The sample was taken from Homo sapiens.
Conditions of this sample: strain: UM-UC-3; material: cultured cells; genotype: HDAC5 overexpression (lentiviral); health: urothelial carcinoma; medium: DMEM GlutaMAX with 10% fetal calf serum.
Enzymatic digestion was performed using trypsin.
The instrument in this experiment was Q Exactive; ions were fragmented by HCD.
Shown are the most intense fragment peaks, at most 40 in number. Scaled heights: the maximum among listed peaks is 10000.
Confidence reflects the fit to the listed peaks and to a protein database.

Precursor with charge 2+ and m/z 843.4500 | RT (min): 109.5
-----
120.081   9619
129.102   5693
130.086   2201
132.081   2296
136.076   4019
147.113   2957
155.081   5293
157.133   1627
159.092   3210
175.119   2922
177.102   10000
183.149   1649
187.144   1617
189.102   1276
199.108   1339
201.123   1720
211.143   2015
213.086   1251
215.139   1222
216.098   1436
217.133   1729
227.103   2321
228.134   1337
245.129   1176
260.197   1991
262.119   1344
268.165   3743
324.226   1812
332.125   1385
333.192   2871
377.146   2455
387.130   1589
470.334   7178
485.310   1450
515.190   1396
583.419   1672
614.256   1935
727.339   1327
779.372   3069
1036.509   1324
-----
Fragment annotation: [(147.11, "y1 +K"), (260.20, "y2 +L"), (470.33, "y4 +PL"), (583.42, "y5 +L"), (262.12, "b2 +(+57.02)-FG"), (377.15, "b3 +D"), (129.10, "y1-H2O"), (130.09, "y1-NH3"), (177.10, "a1"), (324.23, "internal ILP"), (387.13, "internal PEC(+57.02)"), (515.19, "internal PEC(+57.02)Q"), (120.08, "imm. F")]
Top candidate: (+57.02)-FGDPEC(+57.02)QVILPLLK, probability 0.35